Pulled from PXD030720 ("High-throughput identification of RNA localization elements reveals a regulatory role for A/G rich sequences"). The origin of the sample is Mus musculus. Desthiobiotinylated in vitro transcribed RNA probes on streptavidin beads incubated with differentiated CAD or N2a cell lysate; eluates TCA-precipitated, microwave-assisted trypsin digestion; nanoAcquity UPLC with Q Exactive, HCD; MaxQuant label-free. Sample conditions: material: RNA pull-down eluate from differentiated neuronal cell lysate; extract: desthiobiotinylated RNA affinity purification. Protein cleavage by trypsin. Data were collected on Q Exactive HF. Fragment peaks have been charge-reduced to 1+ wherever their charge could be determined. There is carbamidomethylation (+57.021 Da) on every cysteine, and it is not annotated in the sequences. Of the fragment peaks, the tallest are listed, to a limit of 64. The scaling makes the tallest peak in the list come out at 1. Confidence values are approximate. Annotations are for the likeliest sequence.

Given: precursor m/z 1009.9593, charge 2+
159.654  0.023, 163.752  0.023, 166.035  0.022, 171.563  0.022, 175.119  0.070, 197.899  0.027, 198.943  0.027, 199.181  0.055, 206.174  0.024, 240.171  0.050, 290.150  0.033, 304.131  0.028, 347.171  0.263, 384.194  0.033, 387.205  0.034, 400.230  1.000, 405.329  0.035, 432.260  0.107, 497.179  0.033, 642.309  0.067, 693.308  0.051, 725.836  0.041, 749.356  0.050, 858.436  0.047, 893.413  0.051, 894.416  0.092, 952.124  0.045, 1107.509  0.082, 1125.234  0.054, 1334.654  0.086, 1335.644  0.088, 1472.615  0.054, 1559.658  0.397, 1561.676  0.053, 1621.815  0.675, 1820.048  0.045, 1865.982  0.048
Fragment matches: 175.119: y1, 400.230: y3, 893.413: y8, 1107.509: y10, 1472.615: y13, 1559.658: y14, 290.150: b3, 347.171: b4
Peptide: AAFGISDSYVDGSSFDPQR
Probability correct: 99%
Matched intensity: 50% | Species: Mus musculus | Observed mass: 2017.904 Da | Stretches of unproven order: A1-F3, D7-Y9, V10-D11, G12-D16, P17-Q18